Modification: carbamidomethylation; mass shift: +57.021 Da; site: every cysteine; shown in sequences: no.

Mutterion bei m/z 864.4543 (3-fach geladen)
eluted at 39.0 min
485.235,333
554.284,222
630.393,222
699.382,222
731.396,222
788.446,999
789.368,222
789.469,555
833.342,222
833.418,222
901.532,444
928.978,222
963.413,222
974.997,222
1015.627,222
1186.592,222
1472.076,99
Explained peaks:
| m/z | ion |
|---|---|
| 788.446 | y8 |
| 901.532 | y9 |
| 485.235 | b5-H2O |
| 630.393 | y6 |
| 928.978 | y18-H2O++ |
| 1186.592 | b12 |
Matches:
#1 TSLSNITPSGDLFDEIIGTPSSVIK, 0.60
#2 none of these, 0.40

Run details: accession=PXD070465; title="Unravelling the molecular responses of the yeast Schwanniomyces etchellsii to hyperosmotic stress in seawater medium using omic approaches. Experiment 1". Experimental condition: organism: Schwanniomyces etchellsii; strain: CECT 11406; material: yeast cells. Peptides were generated by digestion with trypsin. The mass spectrometer was TripleTOF 6600+.